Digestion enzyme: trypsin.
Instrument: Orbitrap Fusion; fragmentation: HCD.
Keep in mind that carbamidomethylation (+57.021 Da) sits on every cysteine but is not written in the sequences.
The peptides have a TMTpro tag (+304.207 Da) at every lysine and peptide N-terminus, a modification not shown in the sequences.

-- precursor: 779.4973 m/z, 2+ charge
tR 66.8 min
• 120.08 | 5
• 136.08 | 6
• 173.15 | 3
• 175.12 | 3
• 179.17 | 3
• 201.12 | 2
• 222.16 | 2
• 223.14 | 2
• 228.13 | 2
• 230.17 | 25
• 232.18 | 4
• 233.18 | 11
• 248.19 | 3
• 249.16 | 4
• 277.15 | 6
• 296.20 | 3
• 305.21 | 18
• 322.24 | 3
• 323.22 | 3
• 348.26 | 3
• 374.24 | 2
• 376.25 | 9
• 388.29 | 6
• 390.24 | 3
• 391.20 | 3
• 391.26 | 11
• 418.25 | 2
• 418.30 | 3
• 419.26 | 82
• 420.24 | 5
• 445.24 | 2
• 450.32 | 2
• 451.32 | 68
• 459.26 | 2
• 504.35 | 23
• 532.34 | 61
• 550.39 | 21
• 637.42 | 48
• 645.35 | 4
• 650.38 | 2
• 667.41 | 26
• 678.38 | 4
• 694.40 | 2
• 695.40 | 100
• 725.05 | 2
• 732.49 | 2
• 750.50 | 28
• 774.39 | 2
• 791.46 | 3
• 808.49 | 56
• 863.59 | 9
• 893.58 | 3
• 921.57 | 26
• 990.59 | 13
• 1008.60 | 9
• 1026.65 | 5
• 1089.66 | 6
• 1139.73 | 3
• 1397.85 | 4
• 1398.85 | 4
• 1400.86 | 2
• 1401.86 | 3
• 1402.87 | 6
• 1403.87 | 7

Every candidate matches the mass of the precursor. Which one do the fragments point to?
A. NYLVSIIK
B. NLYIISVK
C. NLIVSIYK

Answer: B

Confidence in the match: 0.99
Explained peaks: 136.08 is immonium Y, 201.12 is internal-IS, 249.16 is internal-LY-CO, 277.15 is internal-LY, 305.21 is intact tag, 390.24 is internal-LYI, 391.26 is a_1, 419.26 is b_1, 451.32 is y_1, 504.35 is a_2, 532.34 is b_2, 550.39 is y_2, 637.42 is y_3, 667.41 is a_3, 678.38 is b_3-NH3, 695.40 is b_3, 732.49 is y_4-H2O, 750.50 is y_4, 791.46 is b_4-NH3, 808.49 is b_4, 863.59 is y_5, 893.58 is a_5, 921.57 is b_5, 990.59 is b_6-H2O, 1008.60 is b_6, 1026.65 is y_6, 1089.66 is b_7-H2O, 1139.73 is y_7